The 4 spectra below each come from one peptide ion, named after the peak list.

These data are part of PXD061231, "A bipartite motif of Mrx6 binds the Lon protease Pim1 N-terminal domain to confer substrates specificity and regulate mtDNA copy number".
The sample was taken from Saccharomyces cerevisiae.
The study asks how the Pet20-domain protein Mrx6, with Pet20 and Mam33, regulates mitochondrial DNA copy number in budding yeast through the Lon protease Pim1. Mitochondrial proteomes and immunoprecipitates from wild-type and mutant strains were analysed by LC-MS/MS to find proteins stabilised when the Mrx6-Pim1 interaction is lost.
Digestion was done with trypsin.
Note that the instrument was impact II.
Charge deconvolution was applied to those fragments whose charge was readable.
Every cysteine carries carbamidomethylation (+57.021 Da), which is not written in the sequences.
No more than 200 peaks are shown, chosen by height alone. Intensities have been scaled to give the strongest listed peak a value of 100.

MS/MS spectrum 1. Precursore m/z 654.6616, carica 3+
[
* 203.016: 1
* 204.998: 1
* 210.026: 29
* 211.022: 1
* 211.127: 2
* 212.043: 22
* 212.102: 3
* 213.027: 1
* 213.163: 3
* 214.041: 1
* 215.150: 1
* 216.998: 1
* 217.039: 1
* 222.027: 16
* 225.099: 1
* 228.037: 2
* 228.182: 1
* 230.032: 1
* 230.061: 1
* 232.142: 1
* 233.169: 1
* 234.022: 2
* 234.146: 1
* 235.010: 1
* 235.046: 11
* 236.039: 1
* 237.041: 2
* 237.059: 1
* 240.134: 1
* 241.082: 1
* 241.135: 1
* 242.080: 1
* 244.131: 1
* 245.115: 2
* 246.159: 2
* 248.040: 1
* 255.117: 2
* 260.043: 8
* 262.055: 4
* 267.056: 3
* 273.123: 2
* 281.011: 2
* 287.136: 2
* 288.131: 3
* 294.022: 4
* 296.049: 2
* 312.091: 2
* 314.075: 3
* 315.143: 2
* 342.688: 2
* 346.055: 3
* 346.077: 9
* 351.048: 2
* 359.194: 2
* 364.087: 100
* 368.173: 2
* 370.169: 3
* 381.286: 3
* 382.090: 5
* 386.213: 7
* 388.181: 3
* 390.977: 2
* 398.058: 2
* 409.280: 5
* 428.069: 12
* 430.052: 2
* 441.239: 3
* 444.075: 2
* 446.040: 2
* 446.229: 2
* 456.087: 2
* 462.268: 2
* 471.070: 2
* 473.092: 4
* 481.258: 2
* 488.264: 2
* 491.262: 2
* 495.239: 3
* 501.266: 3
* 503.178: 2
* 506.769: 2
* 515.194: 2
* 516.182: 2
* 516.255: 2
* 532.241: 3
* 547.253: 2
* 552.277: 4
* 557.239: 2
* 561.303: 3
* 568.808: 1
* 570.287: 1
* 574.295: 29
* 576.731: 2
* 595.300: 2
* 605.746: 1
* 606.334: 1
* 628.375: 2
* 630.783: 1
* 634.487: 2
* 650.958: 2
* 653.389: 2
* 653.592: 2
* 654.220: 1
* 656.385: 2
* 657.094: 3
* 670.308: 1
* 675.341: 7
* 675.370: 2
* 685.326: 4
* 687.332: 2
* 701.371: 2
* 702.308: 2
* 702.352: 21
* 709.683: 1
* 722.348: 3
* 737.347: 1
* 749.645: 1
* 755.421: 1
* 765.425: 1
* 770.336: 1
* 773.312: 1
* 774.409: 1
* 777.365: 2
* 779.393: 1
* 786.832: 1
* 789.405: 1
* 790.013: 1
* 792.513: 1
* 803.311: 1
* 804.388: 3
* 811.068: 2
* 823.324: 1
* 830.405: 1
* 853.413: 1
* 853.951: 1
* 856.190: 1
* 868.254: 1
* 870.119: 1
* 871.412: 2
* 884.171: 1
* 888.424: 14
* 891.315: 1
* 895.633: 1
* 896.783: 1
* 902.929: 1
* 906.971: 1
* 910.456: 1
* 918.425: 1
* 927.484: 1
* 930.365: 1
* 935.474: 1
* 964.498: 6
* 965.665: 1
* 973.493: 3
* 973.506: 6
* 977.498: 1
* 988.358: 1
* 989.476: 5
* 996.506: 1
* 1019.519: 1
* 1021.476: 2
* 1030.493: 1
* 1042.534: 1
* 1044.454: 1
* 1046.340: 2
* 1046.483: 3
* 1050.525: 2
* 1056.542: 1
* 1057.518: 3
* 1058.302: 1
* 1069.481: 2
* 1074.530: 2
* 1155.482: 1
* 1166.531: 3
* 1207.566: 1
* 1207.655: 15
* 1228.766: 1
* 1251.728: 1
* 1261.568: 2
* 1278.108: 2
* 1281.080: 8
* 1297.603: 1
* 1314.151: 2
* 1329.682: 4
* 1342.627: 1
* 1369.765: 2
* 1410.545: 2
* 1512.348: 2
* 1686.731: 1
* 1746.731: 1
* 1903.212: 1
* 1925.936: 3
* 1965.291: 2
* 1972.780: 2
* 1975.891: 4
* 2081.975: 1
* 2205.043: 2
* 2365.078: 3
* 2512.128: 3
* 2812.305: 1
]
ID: TGQTLSISNATWQSTPNR, probability 99%
Error: +1.4 ppm | Bond coverage: 10 of 17 | Protein: Asparagine--tRNA ligase, mitochondrial (SLM5, P25345) | Organism: Saccharomyces cerevisiae | Observed mass: 1960.963 Da
Assigned peaks: 244.131: y4++ | 287.136: b3 | 370.169: b4-H2O | 386.213: y3 | 388.181: b4 | 495.239: y8++ | 501.266: b5 | 570.287: b6-H2O | 574.295: y5 | 685.326: y6-NH3 | 701.371: b7 | 702.352: y6 | 722.348: y13-H2O++ | 779.393: y14-NH3++ | 871.412: y7-NH3 | 888.424: y7 | 973.493: b10 | 989.476: y8 | 1056.542: b11-H2O | 1057.518: b11-NH3 | 1074.530: b11 | 1261.568: y11

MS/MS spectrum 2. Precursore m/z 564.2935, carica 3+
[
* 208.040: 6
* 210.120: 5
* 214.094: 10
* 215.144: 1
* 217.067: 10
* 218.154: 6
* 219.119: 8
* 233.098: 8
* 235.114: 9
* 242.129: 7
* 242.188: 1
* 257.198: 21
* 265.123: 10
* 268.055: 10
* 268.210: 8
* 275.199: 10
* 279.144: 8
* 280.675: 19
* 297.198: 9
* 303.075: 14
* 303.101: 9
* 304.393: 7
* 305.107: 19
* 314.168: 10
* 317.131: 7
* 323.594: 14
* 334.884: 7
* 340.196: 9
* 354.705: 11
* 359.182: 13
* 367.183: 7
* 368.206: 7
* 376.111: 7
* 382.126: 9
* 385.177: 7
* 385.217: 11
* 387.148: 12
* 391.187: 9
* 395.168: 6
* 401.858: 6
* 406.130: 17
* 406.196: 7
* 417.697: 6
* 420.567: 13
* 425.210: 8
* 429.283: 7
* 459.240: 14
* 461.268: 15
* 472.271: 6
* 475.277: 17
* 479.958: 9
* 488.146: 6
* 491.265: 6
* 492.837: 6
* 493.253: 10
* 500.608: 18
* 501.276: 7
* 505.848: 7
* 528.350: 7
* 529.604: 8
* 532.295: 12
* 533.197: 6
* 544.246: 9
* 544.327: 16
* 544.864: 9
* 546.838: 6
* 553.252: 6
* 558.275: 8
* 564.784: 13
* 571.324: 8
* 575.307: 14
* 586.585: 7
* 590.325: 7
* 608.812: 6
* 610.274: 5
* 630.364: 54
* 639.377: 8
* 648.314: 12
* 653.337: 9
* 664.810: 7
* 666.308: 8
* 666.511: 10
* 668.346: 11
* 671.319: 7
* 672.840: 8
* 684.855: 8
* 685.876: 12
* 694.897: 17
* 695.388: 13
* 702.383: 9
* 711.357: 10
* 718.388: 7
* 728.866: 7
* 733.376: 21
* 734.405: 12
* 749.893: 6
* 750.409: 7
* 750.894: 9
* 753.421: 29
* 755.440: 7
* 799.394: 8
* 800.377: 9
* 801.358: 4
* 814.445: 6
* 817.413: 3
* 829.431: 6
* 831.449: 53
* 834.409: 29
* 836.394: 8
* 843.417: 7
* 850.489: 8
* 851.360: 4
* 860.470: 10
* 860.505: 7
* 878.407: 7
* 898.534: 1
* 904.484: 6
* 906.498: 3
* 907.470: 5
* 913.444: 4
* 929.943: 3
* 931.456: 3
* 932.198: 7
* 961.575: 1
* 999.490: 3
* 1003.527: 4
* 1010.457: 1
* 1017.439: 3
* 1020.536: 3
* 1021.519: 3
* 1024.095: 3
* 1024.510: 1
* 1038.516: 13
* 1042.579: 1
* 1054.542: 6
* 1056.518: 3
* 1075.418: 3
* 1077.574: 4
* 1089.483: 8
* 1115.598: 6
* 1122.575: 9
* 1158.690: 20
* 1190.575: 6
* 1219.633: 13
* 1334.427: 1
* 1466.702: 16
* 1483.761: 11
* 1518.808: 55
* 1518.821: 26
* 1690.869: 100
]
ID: (+42.01)-MEETAKKPASATVSAK, probability 90%
Error: -1.2 ppm | Bond coverage: 7 of 15 | Protein: RHO GTPase-activating protein RGD1 (RGD1, P38339) | Organism: Saccharomyces cerevisiae | Observed mass: 1689.859 Da
Assigned peaks: 303.101: b2 | 533.197: b4 | 544.327: y11++ | 558.275: b10++ | 571.324: y12-NH3++ | 630.364: y13++ | 684.855: b13-H2O++ | 685.876: y14-H2O++ | 694.897: y14++ | 728.866: b14-NH3++ | 734.405: y8 | 750.409: y15-H2O++ | 750.894: y15-NH3++ | 814.445: y9-NH3 | 831.449: y9 | 1158.690: y12 | 1690.869: parent

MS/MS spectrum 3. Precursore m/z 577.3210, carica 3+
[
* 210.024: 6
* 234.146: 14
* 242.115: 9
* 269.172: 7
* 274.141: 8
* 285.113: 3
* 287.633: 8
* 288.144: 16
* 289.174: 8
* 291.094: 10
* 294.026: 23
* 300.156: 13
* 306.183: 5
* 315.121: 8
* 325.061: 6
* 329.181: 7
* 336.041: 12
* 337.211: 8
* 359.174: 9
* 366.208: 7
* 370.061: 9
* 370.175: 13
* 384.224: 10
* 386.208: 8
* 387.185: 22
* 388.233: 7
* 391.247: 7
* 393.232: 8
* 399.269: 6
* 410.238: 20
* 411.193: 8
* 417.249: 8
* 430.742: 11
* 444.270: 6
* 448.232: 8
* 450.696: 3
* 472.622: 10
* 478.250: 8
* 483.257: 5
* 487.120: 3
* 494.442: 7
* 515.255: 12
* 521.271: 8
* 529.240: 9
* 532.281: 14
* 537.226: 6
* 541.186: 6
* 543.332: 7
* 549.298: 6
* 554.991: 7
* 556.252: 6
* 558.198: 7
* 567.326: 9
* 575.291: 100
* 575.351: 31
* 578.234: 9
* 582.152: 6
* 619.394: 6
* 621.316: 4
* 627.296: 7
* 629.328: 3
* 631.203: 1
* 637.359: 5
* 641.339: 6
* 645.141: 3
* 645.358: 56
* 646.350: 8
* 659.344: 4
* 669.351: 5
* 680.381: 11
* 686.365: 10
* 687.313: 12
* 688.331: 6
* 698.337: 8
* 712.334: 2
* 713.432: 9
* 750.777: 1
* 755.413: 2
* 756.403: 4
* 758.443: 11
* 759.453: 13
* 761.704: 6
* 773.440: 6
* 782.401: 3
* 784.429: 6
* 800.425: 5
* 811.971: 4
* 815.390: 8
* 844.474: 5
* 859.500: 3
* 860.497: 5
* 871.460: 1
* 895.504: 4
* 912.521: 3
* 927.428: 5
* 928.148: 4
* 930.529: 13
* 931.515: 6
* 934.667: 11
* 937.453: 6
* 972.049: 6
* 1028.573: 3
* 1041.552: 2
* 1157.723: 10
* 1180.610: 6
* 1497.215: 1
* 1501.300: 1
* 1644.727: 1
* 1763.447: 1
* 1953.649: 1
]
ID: ATNTWLIATLIDELR, probability 90%
Error: +0.1 ppm | Bond coverage: 6 of 14 | Protein: Acyl-coenzyme A oxidase (POX1, P13711) | Organism: Saccharomyces cerevisiae | Observed mass: 1728.941 Da
Assigned peaks: 370.175: b4-H2O | 417.249: y3 | 515.255: y4-NH3 | 532.281: y4 | 556.252: b5-H2O | 645.358: y5 | 669.351: b6-H2O | 758.443: y6 | 800.425: b7 | 859.500: y7 | 871.460: b8 | 912.521: y8-H2O | 930.529: y8

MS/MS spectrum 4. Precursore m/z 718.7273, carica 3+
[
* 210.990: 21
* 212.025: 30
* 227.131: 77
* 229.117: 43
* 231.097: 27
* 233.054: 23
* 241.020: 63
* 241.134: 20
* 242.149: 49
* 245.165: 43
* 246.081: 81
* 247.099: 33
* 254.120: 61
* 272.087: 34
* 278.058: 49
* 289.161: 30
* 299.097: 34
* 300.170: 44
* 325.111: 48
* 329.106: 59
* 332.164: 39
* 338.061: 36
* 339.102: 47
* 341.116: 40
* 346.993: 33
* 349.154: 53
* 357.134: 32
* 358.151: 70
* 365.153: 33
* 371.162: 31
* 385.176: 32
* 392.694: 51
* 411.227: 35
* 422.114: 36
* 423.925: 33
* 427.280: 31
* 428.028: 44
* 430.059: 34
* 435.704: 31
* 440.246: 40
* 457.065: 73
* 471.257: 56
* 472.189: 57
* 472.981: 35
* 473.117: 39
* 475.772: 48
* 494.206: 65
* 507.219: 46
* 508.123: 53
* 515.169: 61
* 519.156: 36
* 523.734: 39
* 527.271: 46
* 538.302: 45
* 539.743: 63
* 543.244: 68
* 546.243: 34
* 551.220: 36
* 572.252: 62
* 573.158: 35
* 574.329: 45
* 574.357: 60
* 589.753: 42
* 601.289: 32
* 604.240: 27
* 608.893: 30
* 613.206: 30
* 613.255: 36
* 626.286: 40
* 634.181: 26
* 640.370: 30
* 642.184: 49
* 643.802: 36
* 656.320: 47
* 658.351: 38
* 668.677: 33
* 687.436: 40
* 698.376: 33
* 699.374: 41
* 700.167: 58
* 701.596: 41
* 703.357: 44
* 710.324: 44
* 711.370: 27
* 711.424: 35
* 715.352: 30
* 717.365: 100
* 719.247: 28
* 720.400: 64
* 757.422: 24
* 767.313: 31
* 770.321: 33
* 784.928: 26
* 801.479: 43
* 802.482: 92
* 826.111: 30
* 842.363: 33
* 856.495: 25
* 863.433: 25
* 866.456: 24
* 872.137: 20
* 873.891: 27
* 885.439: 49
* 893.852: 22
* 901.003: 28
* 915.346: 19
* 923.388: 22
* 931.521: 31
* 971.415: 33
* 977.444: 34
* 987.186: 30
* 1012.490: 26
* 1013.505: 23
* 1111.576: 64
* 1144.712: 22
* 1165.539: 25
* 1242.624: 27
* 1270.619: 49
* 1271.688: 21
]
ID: EAAEAAIQVEVLENLQSVLK, probability 90%
Error: +1.0 ppm | Bond coverage: 7 of 19 | Protein: ATP synthase subunit delta, mitochondrial (ATP16, Q12165) | Organism: Saccharomyces cerevisiae | Observed mass: 2153.160 Da
Assigned peaks: 543.244: b6 | 574.357: y5 | 656.320: b7 | 687.436: y6 | 801.479: y7 | 1012.490: b10 | 1111.576: b11